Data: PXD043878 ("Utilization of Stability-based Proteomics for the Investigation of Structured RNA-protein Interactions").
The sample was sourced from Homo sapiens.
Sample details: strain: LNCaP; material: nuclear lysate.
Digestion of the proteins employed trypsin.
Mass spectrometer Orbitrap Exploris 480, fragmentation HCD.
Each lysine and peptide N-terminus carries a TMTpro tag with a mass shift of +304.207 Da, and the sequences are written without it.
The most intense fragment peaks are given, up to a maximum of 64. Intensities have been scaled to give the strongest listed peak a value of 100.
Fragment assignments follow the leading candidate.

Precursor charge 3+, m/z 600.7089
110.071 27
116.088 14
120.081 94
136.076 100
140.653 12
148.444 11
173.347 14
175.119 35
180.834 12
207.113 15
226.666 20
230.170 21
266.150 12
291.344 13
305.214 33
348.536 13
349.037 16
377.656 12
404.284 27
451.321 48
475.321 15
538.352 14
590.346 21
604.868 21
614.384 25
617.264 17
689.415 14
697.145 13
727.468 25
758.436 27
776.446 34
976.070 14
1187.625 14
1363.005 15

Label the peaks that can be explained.
451.321	y1 +K
614.384	y2 +Y
727.468	y3 +L
404.284	b1 +V
475.321	b2 +A
590.346	b3 +N(deam)
689.415	b4 +V
776.446	b5 +S
758.436	b5-H2O
136.076	imm(Y)
305.214	intact tag

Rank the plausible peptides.
VAN(deam)VSLLALYK
Reliability: very strong

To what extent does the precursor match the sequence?
With a calculated m/z of 600.7091, the error comes to -0.3 ppm.

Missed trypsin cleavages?
None were missed.

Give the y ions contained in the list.
y1, y2 and y3.